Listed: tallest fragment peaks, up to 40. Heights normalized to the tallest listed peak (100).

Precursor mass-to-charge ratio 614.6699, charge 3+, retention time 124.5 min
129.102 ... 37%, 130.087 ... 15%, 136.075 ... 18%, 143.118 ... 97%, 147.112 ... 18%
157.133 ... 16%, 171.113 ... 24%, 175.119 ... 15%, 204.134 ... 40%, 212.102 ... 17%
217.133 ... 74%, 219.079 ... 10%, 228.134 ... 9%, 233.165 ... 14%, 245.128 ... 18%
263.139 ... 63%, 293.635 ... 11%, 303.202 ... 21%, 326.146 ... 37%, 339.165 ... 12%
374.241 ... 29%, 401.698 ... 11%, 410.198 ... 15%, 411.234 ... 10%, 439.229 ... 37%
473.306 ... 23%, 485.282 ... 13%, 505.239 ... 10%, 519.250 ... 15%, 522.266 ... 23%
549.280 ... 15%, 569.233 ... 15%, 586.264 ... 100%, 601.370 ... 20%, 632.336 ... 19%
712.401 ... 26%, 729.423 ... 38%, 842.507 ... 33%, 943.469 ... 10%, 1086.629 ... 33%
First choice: GIPNNLM(+15.99)PFIQQVAVGK [0.99]
Modified residues: oxidation on M7
Backbone bonds with an ion: 10 of 16
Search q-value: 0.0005
Measured neutral mass: 1840.988 Da
Residues the ladder does not order: G1-I2, P3-M7, P8-F9
Peak annotations:
- 129.102: y1-H2O
- 130.087: y1-NH3
- 143.118: a2
- 147.112: y1
- 171.113: b2
- 204.134: y2
- 228.134: int. AVG
- 303.202: y3
- 326.146: int. PNN
- 374.241: y4
- 439.229: int. IPNN
- 473.306: y5
- 586.264: int. PNNLM(+15.99)
- 601.370: y6
- 712.401: y7-NH3
- 729.423: y7
- 842.507: y8
- 1086.629: y10

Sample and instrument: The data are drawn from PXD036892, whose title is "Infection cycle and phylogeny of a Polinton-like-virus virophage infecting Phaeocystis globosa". Sample conditions: method: Q Exactive HF. Digestion: trypsin. Fragmentation | HCD.